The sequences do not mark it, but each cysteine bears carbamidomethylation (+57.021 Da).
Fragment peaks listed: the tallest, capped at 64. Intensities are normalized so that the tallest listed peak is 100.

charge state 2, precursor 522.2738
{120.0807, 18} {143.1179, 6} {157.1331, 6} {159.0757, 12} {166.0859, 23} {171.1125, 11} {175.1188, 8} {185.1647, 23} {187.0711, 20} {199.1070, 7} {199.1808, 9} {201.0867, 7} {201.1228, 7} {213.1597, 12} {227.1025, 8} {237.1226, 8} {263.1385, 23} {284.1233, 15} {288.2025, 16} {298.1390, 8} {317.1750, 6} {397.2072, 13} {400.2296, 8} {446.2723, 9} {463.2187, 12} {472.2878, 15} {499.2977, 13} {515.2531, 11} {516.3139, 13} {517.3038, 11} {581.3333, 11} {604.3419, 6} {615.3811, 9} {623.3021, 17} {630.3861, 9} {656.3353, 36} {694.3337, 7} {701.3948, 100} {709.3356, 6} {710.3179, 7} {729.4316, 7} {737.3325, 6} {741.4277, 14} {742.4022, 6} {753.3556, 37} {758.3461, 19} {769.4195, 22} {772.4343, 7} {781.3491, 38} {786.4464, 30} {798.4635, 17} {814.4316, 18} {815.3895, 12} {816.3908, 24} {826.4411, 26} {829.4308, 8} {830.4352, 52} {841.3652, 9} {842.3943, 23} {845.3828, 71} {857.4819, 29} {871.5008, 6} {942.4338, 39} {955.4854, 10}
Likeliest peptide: DAAGNVIDLR
Posterior probability: 90%
PTMs: none | Organism: Schaalia odontolytica | Precursor neutral mass: 1042.533 Da | Stretches of unproven order: D1-A2, I7-D8
Explained peaks:
m/z 159.0757: a2
m/z 175.1188: y1
m/z 187.0711: b2
m/z 288.2025: y2
m/z 516.3139: y4
m/z 615.3811: y5
m/z 729.4316: y6
m/z 769.4195: y7-NH3
m/z 786.4464: y7
m/z 857.4819: y8

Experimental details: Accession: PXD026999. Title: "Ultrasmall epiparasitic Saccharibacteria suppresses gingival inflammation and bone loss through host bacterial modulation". Organism(s): Schaalia odontolytica. Cells grown 24 h in BHI; SDS boiling, freeze-thaw and washes to purify cell walls; mutanolysin release of cell wall proteins; FASP trypsin digestion; C18 cleanup; nanoLC-MS/MS on Orbitrap Fusion. The sample: material: cell wall; medium: brain heart infusion (BHI) broth; time: 24 h growth; extract: mutanolysin-released cell wall proteins. Proteins were digested with trypsin. Instrument of acquisition: Orbitrap Fusion.